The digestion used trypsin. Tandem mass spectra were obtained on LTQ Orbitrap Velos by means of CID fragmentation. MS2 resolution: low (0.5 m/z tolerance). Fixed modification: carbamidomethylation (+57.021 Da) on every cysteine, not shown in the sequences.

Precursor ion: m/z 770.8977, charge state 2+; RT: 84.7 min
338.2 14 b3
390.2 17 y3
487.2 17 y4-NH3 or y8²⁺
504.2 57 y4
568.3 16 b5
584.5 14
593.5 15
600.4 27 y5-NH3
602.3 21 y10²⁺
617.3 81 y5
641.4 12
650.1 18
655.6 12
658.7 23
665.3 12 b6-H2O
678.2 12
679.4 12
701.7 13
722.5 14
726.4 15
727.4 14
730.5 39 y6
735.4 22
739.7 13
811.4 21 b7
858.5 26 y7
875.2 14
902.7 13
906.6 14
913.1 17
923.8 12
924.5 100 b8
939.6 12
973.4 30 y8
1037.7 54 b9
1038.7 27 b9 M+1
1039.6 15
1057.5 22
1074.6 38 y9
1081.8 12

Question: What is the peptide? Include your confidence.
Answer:
1. (-17.03)-QLLETDQILNDQK - 0.99